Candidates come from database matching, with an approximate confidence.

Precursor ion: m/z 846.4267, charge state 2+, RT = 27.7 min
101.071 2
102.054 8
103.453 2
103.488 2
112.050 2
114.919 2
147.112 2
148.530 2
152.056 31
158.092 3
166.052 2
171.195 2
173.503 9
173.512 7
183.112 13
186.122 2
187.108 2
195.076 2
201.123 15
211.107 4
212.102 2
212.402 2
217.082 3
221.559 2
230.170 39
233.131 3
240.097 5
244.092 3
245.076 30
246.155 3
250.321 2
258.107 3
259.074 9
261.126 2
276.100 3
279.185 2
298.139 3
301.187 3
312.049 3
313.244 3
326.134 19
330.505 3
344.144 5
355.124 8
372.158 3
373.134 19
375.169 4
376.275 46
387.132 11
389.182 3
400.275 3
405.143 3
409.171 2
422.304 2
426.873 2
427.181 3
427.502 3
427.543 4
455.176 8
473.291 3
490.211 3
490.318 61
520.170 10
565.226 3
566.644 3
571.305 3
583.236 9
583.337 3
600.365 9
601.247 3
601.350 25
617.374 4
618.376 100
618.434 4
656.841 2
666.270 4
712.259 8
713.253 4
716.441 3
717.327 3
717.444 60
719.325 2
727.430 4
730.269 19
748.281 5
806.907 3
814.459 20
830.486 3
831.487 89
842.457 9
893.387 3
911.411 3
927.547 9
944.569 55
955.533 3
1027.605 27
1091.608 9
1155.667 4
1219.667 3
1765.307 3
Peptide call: EVDEQM(ox)LNVQNK(tmt) (0.99)
Mods: oxidation on M6 and a TMT 6/10/11-plex tag on K12 | Formula: C67[13C]4H119N18[15N]O26S | Calculated mass: 1690.8399 Da | Precursor mass error: -0.6 ppm | Matched intensity: 77% | Backbone bonds with an ion: 9 of 11 | Measured neutral mass: 1690.839 Da | Order not shown by the fragments: E1-D3
What each peak is: 618.376 (y3), 831.487 (y5), 490.318 (y2), 717.444 (y4), 944.569 (y6), 376.275 (y1), 230.170 (intact tag), 245.076 (int(DE)), 1027.605 (y7-CH4SO), 601.350 (y3-NH3), 814.459 (y5-NH3), 373.134 (int(DEQ)), 730.269 (b6-H2O), 326.134 (b3-H2O), 201.123 (a2), 387.132 (int(EQM(ox)-H2O)), 520.170 (int(DEQM(ox))), 927.547 (y6-NH3), 583.236 (b5-H2O), 600.365 (y3-H2O), 1091.608 (y7), 455.176 (b4-H2O), 355.124 (int(DEQ-H2O)), 102.054 (a1), 748.281 (b6), 344.144 (b3), 240.097 (int(EQ-H2O)), 1155.667 (y8-CH4SO), 211.107 (b2-H2O), 375.169 (int(M(ox)LN)), 233.131 (int(M(ox)L-CO)), 473.291 (y2-NH3), 258.107 (int(EQ)), 276.100 (int(QM(ox))), 217.082 (int(DE-CO)), 405.143 (int(EQM(ox))), 1219.667 (y8), 601.247 (b5), 911.411 (b8-CH4SO), 389.182 (int(QM(ox)L)), 261.126 (int(M(ox)L)), 101.071 (Q immonium)

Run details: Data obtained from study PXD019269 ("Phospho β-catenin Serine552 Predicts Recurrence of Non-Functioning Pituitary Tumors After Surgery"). Sample source (organism): Homo sapiens. Digestion: trypsin. The measurements used LTQ Orbitrap as the mass spectrometer and HCD for fragmentation.